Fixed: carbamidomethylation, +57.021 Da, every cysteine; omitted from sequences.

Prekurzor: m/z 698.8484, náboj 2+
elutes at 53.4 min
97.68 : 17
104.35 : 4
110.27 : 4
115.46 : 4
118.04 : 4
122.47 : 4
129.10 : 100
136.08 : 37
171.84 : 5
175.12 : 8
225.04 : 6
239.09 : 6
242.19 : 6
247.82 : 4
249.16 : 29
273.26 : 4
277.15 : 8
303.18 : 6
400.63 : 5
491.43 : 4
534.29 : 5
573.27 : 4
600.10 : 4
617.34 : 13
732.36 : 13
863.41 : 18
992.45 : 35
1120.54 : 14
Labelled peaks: 175.12: y1 +R, 303.18: y2 +Q, 617.34: y5 +TVN, 732.36: y6 +D, 863.41: y7 +M, 992.45: y8 +E, 1120.54: y9 +K, 277.15: b2 +YL, 534.29: b4 +KE, 249.16: a2, 242.19: internal-LK, 136.08: Imm-Y
Top hit: YLKEMDTVNQR
Confidence in the match: confident, 99%
Other possibilities: none
Modifications: none
Formula: C59H97N17O20S
Precursor mass error: +0.4 ppm
Explained intensity: 52%
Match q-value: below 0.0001
Protein match: Uncharacterized protein (LtaPh_3654300, A0A640KW84)
Residues: 295-305
Organism: Leishmania tarentolae
Precursor neutral mass: 1395.682 Da
Order not fixed by the main ion series: Y1-L2, T7-N9

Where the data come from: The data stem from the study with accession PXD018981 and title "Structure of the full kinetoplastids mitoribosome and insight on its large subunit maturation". Species listed for the study: Leishmania tarentolae and Trypanosoma cruzi cruzi. Protease: trypsin. Run on Q Exactive, fragmented with HCD.